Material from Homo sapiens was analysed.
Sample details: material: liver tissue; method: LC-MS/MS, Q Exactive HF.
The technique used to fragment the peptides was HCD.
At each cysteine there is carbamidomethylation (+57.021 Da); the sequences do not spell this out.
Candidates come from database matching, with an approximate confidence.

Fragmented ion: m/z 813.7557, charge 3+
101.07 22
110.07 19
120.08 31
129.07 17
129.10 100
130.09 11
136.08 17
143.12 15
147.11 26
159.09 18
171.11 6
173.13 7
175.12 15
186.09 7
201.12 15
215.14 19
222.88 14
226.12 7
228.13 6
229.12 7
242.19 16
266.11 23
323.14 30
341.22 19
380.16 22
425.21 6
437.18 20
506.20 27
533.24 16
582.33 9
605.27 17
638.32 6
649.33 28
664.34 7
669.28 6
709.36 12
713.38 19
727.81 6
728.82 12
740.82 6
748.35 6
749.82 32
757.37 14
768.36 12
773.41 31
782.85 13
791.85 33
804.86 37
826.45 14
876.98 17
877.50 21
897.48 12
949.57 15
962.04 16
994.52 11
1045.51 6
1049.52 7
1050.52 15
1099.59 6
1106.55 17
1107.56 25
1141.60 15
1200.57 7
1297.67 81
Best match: GAGGGGCGITLLKPGLEQPEVEATK
Assignment confidence: 90%
Modifications: only the fixed ones
Chemical formula: C104H175N29O36S
Explained intensity: 33%
Cleavages seen: 8 of 24
Organism: Homo sapiens
Observed mass: 2438.245 Da
Residues the ladder does not order: G1-A2, G4-C7, G8-I9, T10-L12, P14-Q18, P19-T24
Ion assignments:
| m/z | ion |
|---|---|
| 101.07 | a2 |
| 129.07 | b2 |
| 129.10 | y1-H2O |
| 130.09 | y1-NH3 |
| 147.11 | y1 |
| 186.09 | b3 |
| 649.33 | y12^2+ |
| 669.28 | b9-H2O |
| 713.38 | y13^2+ |
| 773.41 | y7 |
| 876.98 | y16^2+ |
| 962.04 | y18^2+ |
| 1297.67 | y12 |